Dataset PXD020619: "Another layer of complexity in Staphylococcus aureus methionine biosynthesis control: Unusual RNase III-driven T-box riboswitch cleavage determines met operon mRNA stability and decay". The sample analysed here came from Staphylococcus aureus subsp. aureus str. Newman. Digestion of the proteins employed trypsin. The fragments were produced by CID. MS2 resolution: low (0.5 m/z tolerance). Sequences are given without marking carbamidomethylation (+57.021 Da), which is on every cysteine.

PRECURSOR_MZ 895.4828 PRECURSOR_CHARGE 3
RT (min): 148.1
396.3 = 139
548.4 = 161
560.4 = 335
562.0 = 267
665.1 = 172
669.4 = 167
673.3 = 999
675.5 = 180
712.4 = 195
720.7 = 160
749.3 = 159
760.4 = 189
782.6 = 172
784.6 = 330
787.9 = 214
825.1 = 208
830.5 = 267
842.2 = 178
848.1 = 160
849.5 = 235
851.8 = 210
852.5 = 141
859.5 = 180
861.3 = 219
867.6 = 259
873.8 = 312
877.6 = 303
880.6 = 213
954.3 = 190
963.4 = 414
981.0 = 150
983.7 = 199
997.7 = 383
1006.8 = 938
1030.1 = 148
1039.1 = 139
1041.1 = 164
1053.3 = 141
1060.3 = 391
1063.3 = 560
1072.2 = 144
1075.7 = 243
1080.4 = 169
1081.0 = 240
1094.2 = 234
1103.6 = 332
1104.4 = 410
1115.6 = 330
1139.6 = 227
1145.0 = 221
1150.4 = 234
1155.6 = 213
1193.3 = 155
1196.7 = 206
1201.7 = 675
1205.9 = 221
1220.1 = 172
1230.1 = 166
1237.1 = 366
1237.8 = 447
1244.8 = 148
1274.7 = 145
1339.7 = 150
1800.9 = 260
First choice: IADFLIPTYSYVSVIELSNYLAGK(+8.01) [highly likely, 90%]
Mods: a heavy SILAC label on K24
Molecular formula: C121[13C]6H194N24[15N]2O37
Theoretical neutral mass: 2683.4240 Da
Cleavages seen: 10 of 23
Taxon: Staphylococcus aureus
Stretches of unproven order: I1-D3, F4-L5, I6-S10, Y11-V14, S18-Y20, G23-K24
Interpreted peaks: y4 396.3, b5 560.4, y6 or b6 673.3, y7 760.4, y14^2 782.6, b15^2 842.2, y8 873.8, b17-18^2 954.3, b17^2 963.4, b18-18^2 or y18-18^2 997.7, y18^2 or b18^2 1006.8, y19^2 1063.3, b10-18 1103.6, y10 1115.6, b20^2 1145.0, y21^2 1193.3, y11-18 1196.7, b21^2 1201.7, b22^2 1237.1